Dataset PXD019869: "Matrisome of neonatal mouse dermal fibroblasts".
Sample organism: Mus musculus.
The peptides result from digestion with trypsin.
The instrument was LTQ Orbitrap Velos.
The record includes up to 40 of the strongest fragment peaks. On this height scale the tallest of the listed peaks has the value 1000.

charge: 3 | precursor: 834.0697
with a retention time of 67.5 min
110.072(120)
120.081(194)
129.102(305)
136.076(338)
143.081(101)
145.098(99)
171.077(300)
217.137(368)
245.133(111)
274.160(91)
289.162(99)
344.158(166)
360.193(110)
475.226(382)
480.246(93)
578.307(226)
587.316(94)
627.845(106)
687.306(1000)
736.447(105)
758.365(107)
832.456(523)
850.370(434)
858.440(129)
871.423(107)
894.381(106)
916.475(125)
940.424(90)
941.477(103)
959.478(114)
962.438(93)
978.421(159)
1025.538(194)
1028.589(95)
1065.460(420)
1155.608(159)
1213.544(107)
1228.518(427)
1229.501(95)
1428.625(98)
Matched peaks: y(3) +GGR (289.162); y(5) +GE (475.226); y(7) +PD (687.306); y(7)²⁺ (344.158); y(8) +Y (850.370); y(9) +Q (978.421); y(10) +S (1065.460); y(11) +Y (1228.518); y(13) +TV (1428.625); b(7) (858.440); b(8) +T (959.478); b(8)²⁺ (480.246); b(10)²⁺ +IT (587.316); b(8)-H2O (941.477); b(10)-H2O (1155.608); b(10)-H2O²⁺ (578.307); b(11)-H2O²⁺ (627.845); a(1) (129.102); imm Y (136.076)
Best candidate: [+43.0058]-LKPDTPYTITVYSQYPDGEGGR - likely
Precursor neutral mass: 2499.187 Da